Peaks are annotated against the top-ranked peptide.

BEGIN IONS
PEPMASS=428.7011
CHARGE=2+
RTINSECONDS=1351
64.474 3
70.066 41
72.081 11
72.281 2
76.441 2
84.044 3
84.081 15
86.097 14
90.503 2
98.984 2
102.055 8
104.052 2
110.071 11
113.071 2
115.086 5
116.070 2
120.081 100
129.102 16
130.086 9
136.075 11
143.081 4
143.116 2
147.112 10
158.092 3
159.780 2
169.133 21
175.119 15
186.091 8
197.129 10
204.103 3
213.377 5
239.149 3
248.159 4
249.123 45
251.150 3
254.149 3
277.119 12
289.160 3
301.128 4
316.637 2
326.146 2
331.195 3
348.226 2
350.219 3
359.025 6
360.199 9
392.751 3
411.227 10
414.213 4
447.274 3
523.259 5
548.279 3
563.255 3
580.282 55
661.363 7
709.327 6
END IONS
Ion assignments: imm. E-H2O (84.044); imm. E (102.055); imm. F (120.081); imm. Y (136.075); y1-NH3 (158.092); y1 (175.119); a2 (249.123); b2 (277.119); y2 (289.160); y3 (360.199); y4 (523.259); y5-NH3 (563.255); y5 (580.282); y6 (709.327)
Peptide call: FEGYANR (confidence 99%)
Calculated monoisotopic mass: 855.3875 Da
Precursor error: +0.2 ppm
Explained intensity: 51%
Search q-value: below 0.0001
Observed mass: 855.388 Da
Residues the ladder does not order: none

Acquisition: The sample comes from Maribacter sp. MAR_2009_72. Sample details: strain: MAR_2009_72 (DSM 29384); material: cells; medium: HaHa_100V with 0.3 g/L casamino acids; treatment: galactose; dose: 2 g/L; time: harvest at OD600 0.25. Digestion was done with trypsin. Precursors were fragmented using HCD; instrument: Q Exactive HF.